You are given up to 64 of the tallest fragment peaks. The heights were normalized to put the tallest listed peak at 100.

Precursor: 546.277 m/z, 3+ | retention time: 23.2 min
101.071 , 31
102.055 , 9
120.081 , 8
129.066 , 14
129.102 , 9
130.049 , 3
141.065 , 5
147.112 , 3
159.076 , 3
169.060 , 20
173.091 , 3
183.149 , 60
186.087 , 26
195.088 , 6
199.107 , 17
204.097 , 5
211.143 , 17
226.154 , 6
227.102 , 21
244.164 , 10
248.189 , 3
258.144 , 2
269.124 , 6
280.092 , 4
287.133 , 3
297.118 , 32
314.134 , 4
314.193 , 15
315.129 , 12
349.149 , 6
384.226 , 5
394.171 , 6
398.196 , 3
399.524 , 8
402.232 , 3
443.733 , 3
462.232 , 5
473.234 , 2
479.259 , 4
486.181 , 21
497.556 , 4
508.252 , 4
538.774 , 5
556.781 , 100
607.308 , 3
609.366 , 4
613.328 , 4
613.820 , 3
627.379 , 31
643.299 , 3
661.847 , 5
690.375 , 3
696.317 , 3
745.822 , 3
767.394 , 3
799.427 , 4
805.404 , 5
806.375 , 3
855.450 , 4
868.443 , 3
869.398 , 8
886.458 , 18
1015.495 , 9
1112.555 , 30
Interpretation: EGQPIPESGDPKGTPK
Est. probability: 0.99
Intensity explained: 79%; Species: Homo sapiens; Neutral mass: 1635.809 Da; Residues whose order the peaks leave open: E1-Q3, P4-I5, G9-D10, P11-K12, G13-T14
Peaks accounted for: Imm-Q 101.071, a(1) 102.055, y(1)-H2O 129.102, y(1) 147.112, a(2) 159.076, b(2)-H2O 169.060, int(PI-CO) 183.149, int(GQ) 186.087, int(TP) 199.107, int(PI) 211.143, y(2)-H2O 226.154, int(PE) 227.102, y(2) 244.164, a(3) 287.133, b(3)-H2O 297.118, int(PES) 314.134, y(6)++ 314.193, b(3) 315.129, y(4)-H2O 384.226, b(4)-H2O 394.171, y(4) 402.232, y(9)++ 443.733, int(PESGD) 486.181, y(10)++ 508.252, y(11)++ 556.781, y(6)-H2O 609.366, y(6) 627.379, y(13)++ 661.847, y(8) 799.427, y(9)-H2O 868.443, y(9) 886.458, y(10) 1015.495, y(11) 1112.555

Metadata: Taxonomy: Homo sapiens. Sample details: extract: whole proteome; method: triplex SILAC (light/medium/heavy), basic reversed-phase fractionation, Q Exactive; silac mix: light lenalidomide 1 uM, medium lenalidomide 10 uM, heavy DMSO; fraction: 06. Digestion enzyme: trypsin. Acquired with HCD fragmentation.